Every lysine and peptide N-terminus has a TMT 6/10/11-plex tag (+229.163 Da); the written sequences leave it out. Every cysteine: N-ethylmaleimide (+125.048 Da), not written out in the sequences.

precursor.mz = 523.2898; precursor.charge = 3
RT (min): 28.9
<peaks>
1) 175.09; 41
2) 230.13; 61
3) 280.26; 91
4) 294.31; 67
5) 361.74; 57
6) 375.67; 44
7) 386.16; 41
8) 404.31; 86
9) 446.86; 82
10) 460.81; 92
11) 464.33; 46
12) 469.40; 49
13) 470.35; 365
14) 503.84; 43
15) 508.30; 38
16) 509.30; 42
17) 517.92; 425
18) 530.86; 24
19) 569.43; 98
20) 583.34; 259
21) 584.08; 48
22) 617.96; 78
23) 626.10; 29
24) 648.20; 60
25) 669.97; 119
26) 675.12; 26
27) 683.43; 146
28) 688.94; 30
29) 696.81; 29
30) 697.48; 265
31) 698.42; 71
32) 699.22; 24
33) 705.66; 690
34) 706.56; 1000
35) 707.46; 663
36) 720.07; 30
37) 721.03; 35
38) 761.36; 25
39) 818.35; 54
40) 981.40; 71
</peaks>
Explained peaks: 517.92 is b5^2, 697.48 is b7^2, 583.34 is b6^2, 460.81 is b4^2, 404.31 is b3^2, 981.40 is y7, 294.31 is b1^2, 648.20 is y4, 818.35 is y6, 386.16 is y2-NH3, 175.09 is y1, 761.36 is y5
Assignment: KYGLNMCR
Conf.: 0.99
Mods: only the fixed ones | Theoretical neutral mass: 1566.8416 Da | Matched intensity: 27% | Bonds covered: 7 of 7 | Protein match: Small ribosomal subunit protein uS14 (Rps29, P62274) | Observed mass: 1566.848 Da

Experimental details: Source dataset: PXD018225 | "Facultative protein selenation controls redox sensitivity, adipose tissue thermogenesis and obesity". This one is from Mus musculus. The peptides result from digestion with trypsin. Instrument: LTQ Orbitrap Velos (fragmentation by CID). Low-resolution MS/MS; allow 0.5 m/z on fragment masses.